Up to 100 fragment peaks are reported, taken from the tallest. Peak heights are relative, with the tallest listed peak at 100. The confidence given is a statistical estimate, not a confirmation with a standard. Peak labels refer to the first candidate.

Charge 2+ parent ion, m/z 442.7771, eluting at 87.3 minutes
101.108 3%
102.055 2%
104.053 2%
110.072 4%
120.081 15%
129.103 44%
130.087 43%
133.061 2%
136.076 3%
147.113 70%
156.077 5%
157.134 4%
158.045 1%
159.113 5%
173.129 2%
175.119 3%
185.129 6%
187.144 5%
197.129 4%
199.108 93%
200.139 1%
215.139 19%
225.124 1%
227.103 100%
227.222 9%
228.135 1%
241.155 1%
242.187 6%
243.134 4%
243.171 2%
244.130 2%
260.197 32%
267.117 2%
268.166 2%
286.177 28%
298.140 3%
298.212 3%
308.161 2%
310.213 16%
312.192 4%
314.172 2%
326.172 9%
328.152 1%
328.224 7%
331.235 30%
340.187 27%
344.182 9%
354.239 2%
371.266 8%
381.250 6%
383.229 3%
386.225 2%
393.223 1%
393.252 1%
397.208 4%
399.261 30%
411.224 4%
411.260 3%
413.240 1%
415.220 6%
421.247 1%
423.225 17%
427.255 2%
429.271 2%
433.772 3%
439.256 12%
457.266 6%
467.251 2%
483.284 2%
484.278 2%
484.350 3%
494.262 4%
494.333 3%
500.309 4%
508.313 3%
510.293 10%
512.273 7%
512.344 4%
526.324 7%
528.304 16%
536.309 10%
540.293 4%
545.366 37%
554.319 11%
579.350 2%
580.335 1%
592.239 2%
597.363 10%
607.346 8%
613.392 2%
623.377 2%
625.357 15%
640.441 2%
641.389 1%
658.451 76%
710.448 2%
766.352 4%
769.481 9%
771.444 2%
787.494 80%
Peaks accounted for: y1 +K (147.113) | y2 +L (260.197) | y3 +A (331.235) | y5 +TL (545.366) | y6 +I (658.451) | y7 +E (787.494) | b2 +PE (227.103) | b3 +I (340.187) | b5 +TL (554.319) | b6 +A (625.357) | y1-H2O (129.103) | y1-NH3 (130.087) | y2-H2O (242.187) | y2-NH3 (243.171) | y6-H2O (640.441) | y7-H2O (769.481) | b4-H2O (423.225) | b5-H2O (536.309) | b6-H2O (607.346) | a2 (199.108) | a3 (312.192) | a5 (526.324) | a6 (597.363) | precursor-H2O^2 (433.772) | int LA-CO (157.134) | int LA (185.129) | int IT-CO (187.144) | int IT-H2O (197.129) | int IT (215.139) | int EI-H2O (225.124) | int EI (243.134) | int TLA-H2O (268.166) | int TLA (286.177) | int LAL (298.212) | int ITL-H2O (310.213) | int EIT-H2O (326.172) | int ITL (328.224) | int EIT (344.182) | int ITLA (399.261) | int EITL (457.266) | imm(K) (101.108) | imm(E) (102.055)
Rank 1: PEITLALK
Chance of being right: 99%
Could also be: none
Modifications: none | Chemical formula: C41H73N9O12 | Intensity explained: 81% | Cleavages seen: 6 of 7 | Observed mass: 883.540 Da

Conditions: Sampled organism(s): Danio rerio. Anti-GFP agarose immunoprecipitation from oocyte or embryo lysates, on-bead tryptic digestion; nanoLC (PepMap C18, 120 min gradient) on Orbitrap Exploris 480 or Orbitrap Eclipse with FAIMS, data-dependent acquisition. The digestion used trypsin. Spectra were acquired by HCD fragmentation.